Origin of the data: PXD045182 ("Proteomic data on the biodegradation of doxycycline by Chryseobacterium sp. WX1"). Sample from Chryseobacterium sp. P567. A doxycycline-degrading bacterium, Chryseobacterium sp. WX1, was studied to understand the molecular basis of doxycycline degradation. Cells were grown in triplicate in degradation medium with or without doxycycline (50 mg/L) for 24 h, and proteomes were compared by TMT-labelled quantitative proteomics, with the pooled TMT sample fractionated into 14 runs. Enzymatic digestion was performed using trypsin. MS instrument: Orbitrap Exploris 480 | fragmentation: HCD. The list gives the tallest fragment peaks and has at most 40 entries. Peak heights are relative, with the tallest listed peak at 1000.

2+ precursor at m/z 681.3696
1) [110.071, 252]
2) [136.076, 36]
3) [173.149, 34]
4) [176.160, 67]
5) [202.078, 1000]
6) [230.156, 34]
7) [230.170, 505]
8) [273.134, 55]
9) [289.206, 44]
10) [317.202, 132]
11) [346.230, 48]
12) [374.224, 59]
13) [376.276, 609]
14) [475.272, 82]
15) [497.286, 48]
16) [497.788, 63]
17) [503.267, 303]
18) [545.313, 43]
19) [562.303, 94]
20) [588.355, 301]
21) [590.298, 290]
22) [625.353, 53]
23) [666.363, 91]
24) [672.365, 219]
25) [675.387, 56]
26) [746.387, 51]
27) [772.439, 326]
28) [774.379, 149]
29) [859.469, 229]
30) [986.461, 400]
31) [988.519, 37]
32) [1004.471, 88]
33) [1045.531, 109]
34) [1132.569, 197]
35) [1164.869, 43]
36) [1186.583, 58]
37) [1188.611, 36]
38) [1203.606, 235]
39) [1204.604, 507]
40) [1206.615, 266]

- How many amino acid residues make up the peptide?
  A total of 9 residues.

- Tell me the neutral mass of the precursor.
  1360.725 Da, from (m/z − 1.00728) × 2.

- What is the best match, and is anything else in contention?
  (tmt)-SGESPSPDK(tmt) - 99%

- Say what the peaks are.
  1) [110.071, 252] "unassigned"
2) [136.076, 36] "unassigned"
3) [173.149, 34] "unassigned"
4) [176.160, 67] "unassigned"
5) [202.078, 1000] "unassigned"
6) [230.156, 34] "unassigned"
7) [230.170, 505] "intact tag"
8) [273.134, 55] "unassigned"
9) [289.206, 44] "a1"
10) [317.202, 132] "b1"
11) [346.230, 48] "a2"
12) [374.224, 59] "b2"
13) [376.276, 609] "y1"
14) [475.272, 82] "a3"
15) [497.286, 48] "unassigned"
16) [497.788, 63] "unassigned"
17) [503.267, 303] "b3"
18) [545.313, 43] "unassigned"
19) [562.303, 94] "a4"
20) [588.355, 301] "y3"
21) [590.298, 290] "b4"
22) [625.353, 53] "unassigned"
23) [666.363, 91] "unassigned"
24) [672.365, 219] "prec-H2O^2"
25) [675.387, 56] "y4"
26) [746.387, 51] "a6"
27) [772.439, 326] "y5"
28) [774.379, 149] "b6"
29) [859.469, 229] "y6"
30) [986.461, 400] "b8"
31) [988.519, 37] "y7"
32) [1004.471, 88] "unassigned"
33) [1045.531, 109] "y8"
34) [1132.569, 197] "unassigned"
35) [1164.869, 43] "unassigned"
36) [1186.583, 58] "unassigned"
37) [1188.611, 36] "unassigned"
38) [1203.606, 235] "unassigned"
39) [1204.604, 507] "unassigned"
40) [1206.615, 266] "unassigned"

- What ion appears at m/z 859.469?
  Peak at m/z 859.469, assigned y6: the last 6 residues (SPSPDK), charge 1+.